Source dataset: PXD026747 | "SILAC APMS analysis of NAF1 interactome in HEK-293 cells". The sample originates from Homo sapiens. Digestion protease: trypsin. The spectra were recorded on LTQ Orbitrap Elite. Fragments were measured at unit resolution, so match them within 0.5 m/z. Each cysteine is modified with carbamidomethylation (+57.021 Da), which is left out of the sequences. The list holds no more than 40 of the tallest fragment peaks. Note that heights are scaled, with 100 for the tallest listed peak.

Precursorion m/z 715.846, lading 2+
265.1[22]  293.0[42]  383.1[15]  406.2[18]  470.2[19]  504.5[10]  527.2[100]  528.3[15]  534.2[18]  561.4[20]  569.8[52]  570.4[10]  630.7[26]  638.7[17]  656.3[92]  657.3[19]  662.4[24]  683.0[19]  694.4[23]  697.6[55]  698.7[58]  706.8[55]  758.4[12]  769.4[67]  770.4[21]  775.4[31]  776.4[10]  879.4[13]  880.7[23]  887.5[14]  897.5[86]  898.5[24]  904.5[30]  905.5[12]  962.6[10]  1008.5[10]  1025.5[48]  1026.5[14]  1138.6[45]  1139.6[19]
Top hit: YELQQLEGSSDR(+6) (confident)
Molecular formula: C53[13C]6H93N17O24 | Share of listed intensity explained: 77% | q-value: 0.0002 | From protein: DNA repair protein RAD50 (RAD50, Q92878) | Protein's organism: Homo sapiens | Residues whose order the peaks leave open: Y1-E2, S10-R12
Assignments:
265.1  a2
293.0  b2
383.1  y3
406.2  b3
470.2  y4
504.5  y9-H2O^2+
527.2  y5
528.3  y5 M+1
534.2  b4
569.8  y10^2+
656.3  y6
657.3  y6 M+1
662.4  b5
706.8  prec-H2O^2+
758.4  b6-NH3
769.4  y7
770.4  y7 M+1
775.4  b6
776.4  b6 M+1
879.4  y8-H2O
897.5  y8
898.5  y8 M+1
904.5  b7
905.5  b7 M+1
1008.5  y9-NH3
1025.5  y9
1026.5  y9 M+1
1138.6  y10
1139.6  y10 M+1